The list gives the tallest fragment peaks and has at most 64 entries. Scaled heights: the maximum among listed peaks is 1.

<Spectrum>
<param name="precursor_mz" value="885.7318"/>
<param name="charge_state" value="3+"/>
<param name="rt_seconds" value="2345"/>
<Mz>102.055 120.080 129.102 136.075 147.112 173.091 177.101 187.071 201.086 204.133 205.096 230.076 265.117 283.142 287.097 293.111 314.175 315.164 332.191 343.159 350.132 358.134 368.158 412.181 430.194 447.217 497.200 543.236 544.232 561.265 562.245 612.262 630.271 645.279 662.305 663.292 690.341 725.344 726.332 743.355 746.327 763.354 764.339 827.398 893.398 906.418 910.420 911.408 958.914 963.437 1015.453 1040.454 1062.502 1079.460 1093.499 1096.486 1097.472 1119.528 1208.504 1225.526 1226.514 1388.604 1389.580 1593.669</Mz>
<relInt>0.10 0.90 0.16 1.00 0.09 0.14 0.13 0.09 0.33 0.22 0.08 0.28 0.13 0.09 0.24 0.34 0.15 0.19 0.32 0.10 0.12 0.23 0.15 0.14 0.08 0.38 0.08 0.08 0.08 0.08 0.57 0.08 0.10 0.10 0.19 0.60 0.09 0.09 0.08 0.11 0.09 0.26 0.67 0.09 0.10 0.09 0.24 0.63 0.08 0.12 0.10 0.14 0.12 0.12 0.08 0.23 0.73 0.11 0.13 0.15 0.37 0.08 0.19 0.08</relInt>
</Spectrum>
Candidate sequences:
* AEINDSLYGVGFYEGEFTTN[Deamidated]DQGK | 98%
PTMs: deamidation on N20
Theoretical neutral mass: 2654.1660 Da
Precursor mass error: +2.8 ppm
Intensity explained: 81%
Bond coverage: 20 of 23
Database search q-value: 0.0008
Source protein: Outer membrane protein U (ompU, P0C6Q6)
Residues: 74-97
Species: Vibrio cholerae
Order not fixed by the main ion series: A1-E2, I3-D5
Ion assignments: {"y1": 147.112, "y2": 204.133, "y3": 332.191, "y4": 447.217, "y5": 562.245, "y6": 663.292, "y7": 764.339, "y8": 911.408, "y9": 1040.454, "y10": 1097.472, "y11": 1226.514, "y12": 1389.580, "y14": 1593.669, "b2": 201.086, "b5": 543.236, "b6": 630.271, "b7": 743.355, "b8": 906.418, "b9": 963.437, "b10": 1062.502, "b11": 1119.528, "y1-H2O": 129.102, "y3-NH3": 315.164, "y4-NH3": 430.194, "y5-H2O": 544.232, "y6-H2O": 645.279, "y7-H2O": 746.327, "y8-H2O": 893.398, "y10-H2O": 1079.460, "y11-H2O": 1208.504, "b6-H2O": 612.262, "b7-H2O": 725.344, "b7-NH3": 726.332, "a2": 173.091, "internal GF-CO": 177.101, "internal EG": 187.071, "internal GF": 205.096, "internal ND": 230.076, "internal YE-CO": 265.117, "internal YE": 293.111, "internal IND": 343.159, "internal YEG": 350.132, "internal GFY": 368.158, "internal GFYE": 497.200, "immonium E": 102.055, "immonium F": 120.080, "immonium Y": 136.075}

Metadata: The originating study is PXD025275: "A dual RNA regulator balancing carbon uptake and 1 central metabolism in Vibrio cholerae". This one is from Vibrio cholerae O1 biovar El Tor str. N16961. Co-immunoprecipitation proteomics to identify proteins binding the small protein VcdP in Vibrio cholerae. Wild-type cells carrying an empty vector control or a SPA-tagged VcdP over-expression plasmid were pulled down with anti-FLAG antibody, in three replicates each. Digest: trypsin. The measurements used Q Exactive Plus as the mass spectrometer and HCD for fragmentation.